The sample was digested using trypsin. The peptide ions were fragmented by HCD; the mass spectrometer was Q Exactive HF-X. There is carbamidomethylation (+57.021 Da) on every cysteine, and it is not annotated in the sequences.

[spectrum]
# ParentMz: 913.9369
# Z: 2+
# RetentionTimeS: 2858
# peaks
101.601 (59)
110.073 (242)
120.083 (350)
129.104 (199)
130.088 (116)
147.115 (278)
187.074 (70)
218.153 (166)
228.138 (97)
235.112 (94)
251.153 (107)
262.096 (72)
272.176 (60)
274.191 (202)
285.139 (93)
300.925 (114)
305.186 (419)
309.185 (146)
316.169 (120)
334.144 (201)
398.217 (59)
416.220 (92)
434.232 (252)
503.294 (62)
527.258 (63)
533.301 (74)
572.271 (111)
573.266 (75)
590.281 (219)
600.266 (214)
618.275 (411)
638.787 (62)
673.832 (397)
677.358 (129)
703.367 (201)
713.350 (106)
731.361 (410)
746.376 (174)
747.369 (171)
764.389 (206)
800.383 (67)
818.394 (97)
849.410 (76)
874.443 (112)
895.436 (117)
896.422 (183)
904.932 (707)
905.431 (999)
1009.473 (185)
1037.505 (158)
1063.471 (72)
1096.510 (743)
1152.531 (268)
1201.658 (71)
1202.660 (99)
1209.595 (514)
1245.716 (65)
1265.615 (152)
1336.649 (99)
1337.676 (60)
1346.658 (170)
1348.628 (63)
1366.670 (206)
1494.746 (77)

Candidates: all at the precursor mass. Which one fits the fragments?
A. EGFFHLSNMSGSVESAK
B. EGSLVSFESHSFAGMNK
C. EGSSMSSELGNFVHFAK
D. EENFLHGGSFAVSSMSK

Best fit: A

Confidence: 0.99
Identified fragments:
  147.115 y1
  218.153 y2
  305.186 y3
  434.232 y4
  533.301 y5
  677.358 y7
  764.389 y8
  895.436 y9
  1009.473 y10
  1096.510 y11
  1209.595 y12
  1346.658 y13
  673.832 y13++
  747.369 y14++
  849.410 y16++
  187.074 b2
  334.144 b3
  618.275 b5
  731.361 b6
  818.394 b7
  129.104 y1-H2O
  130.088 y1-NH3
  416.220 y4-H2O
  746.376 y8-H2O
  600.266 b5-H2O
  713.350 b6-H2O
  800.383 b7-H2O
  638.787 b12-H2O++
  590.281 a5
  703.367 a6
  904.932 precursor-H2O++
  251.153 int HL
  285.139 int FH
  110.073 imm H
  120.083 imm F
  905.431 precursor-H2O++ M+1